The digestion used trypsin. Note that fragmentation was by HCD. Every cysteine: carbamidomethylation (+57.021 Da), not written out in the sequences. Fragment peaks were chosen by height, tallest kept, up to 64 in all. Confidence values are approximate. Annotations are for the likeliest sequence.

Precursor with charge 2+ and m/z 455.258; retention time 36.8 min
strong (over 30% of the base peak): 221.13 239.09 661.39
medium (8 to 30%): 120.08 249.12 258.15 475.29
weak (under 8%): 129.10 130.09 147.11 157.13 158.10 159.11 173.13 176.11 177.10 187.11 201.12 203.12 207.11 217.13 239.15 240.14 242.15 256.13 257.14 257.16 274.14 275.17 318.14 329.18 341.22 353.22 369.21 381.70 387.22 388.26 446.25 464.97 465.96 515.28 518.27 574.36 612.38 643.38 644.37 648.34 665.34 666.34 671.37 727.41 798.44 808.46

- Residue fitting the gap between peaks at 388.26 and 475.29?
  The gap comes to 87.03. The residue that fits is serine (S), residue mass 87.03.

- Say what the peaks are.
  y1 +K at 147.11, y2 +Q at 275.17, y3 +L at 388.26, y4 +S at 475.29, y5 +V at 574.36, y6 +S at 661.39, y7 +F at 808.46, b2 +TF at 249.12, y1-H2O at 129.10, y1-NH3 at 130.09, y2-H2O at 257.16, y2-NH3 at 258.15, y6-H2O at 643.38, y6-NH3 at 644.37, b3-H2O at 318.14, a2 at 221.13, prec-H2O²⁺ at 446.25, int SV-CO at 159.11, int SL-CO at 173.13, int SV at 187.11, int SL at 201.12, int LQ at 242.15, int SVS-H2O at 256.13, int SVS at 274.14, int SLQ at 329.18, int SVSL at 387.22, Imm-F at 120.08

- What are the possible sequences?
  1) TFSVSLQK [0.99]

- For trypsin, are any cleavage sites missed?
  Zero missed sites.

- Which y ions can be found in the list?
  y1, y2, y3, y4, y5, y6 and y7.